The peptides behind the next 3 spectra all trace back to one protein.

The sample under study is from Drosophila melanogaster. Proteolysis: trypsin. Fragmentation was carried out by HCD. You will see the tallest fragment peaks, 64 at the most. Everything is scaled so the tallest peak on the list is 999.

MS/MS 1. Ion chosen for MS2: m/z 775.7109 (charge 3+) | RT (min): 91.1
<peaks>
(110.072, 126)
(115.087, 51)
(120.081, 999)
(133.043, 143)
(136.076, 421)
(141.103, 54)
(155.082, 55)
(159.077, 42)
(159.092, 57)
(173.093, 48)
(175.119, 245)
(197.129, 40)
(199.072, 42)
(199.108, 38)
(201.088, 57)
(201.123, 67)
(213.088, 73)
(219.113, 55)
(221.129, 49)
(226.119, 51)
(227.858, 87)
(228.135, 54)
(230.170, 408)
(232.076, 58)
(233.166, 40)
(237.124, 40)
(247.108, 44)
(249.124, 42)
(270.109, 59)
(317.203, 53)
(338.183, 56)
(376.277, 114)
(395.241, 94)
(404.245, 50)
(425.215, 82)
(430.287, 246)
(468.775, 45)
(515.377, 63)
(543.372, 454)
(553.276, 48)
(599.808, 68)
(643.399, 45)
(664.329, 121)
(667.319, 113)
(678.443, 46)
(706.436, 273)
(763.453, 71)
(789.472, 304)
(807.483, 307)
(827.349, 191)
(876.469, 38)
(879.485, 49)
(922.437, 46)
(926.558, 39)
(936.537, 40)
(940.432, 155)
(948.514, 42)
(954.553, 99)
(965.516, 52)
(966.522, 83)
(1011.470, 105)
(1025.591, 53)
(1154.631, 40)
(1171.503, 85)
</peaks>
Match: (tmt)-SLLYTFAEC(cam)ALC(cam)NQSYR
Conf.: 0.99
Peak labels: y1 (175.119), y2 (338.183), y3 (425.215), y4 (553.276), y5 (667.319), y6 (827.349), y7 (940.432), y8 (1011.470), y9 (1171.503), b1 (317.203), b2 (430.287), b3 (543.372), b4 (706.436), b5 (807.483), b6 (954.553), b7 (1025.591), b8 (1154.631), b5-H2O (789.472), b6-H2O (936.537), a3 (515.377), a4 (678.443), a6 (926.558), internal AE-CO (173.093), internal AE (201.088), internal FA (219.113), internal TF-CO (221.129), internal C(cam)A (232.076), internal TF (249.124), Imm-F (120.081), Imm-C(cam) (133.043), Imm-Y (136.076), whole tag (230.170)

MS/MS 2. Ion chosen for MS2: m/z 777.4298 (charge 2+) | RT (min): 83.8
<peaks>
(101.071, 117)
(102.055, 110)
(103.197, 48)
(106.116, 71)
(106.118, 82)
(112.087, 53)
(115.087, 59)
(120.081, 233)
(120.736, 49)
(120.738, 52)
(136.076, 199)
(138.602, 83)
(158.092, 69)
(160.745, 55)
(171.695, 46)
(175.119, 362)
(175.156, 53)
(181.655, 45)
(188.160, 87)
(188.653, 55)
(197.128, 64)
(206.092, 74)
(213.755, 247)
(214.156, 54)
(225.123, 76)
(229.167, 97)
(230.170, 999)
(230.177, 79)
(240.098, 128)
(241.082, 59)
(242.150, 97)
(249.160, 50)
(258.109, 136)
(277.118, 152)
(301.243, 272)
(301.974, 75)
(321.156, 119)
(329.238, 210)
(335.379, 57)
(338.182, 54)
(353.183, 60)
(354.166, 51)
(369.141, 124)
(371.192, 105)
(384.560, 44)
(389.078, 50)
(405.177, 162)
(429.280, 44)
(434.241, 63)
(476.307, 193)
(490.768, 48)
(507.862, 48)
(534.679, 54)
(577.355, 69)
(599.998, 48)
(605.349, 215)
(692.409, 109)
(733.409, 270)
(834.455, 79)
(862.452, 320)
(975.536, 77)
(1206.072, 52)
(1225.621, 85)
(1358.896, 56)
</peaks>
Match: (tmt)-VFEQELQLYR
Conf.: 0.99
Peak labels: y1 (175.119), y2 (338.182), y5 (692.409), y9 (1225.621), b1 (329.238), b2 (476.307), b3 (605.349), b4 (733.409), b5 (862.452), b6 (975.536), y1-NH3 (158.092), y2-NH3 (321.156), y3-NH3 (434.241), a1 (301.243), a3 (577.355), a5 (834.455), internal QEL-H2O (353.183), internal QEL (371.192), internal FEQ (405.177), Imm-Q (101.071), Imm-E (102.055), Imm-R-NH3 (112.087), Imm-F (120.081), Imm-Y (136.076), whole tag (230.170)

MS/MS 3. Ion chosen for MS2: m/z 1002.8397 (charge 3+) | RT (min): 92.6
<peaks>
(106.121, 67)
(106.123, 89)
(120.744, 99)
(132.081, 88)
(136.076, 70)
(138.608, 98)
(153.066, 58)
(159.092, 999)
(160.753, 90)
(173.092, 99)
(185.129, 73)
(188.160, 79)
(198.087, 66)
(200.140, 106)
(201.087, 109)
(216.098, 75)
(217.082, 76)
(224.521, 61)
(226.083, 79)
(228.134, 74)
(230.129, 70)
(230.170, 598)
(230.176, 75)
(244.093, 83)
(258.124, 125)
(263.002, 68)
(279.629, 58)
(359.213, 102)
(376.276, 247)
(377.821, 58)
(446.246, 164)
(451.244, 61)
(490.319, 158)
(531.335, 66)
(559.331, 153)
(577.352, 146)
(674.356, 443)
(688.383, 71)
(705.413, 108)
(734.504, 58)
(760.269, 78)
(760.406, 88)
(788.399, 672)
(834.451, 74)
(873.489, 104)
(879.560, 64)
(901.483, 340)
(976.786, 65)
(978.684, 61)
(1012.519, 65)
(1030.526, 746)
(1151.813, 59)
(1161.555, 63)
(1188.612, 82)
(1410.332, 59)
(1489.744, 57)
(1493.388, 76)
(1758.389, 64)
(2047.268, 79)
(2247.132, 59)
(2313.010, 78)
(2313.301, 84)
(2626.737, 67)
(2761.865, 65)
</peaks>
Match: (tmt)-ESIDNLEWAENLIAESEEQSNK(tmt)
Conf.: 0.99
Peak labels: y1 (376.276), y2 (490.319), y3 (577.352), y4 (705.413), y5 (834.451), b1 (359.213), b2 (446.246), b3 (559.331), b4 (674.356), b5 (788.399), b6 (901.483), b7 (1030.526), y4-NH3 (688.383), y8-H2O (1161.555), b7-H2O (1012.519), a3 (531.335), a5 (760.406), a6 (873.489), internal AE-CO (173.092), internal IA (185.129), internal QS-H2O (198.087), internal NL-CO (200.140), internal AE (201.087), internal QS (216.098), internal ES (217.082), internal EN-H2O (226.083), internal NL (228.134), internal WA-CO (230.129), internal EN (244.093), internal WA (258.124), Imm-W (159.092), whole tag (230.170)

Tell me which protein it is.
Centrosome-associated zinc finger protein Cp190 (Cp190, Q24478).

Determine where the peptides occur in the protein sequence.
SLLYTFAECALCNQSYR (532-548), VFEQELQLYR (575-584), ESIDNLEWAENLIAESEEQSNK (759-780).

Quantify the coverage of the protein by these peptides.
49 out of 1096 residues (4%).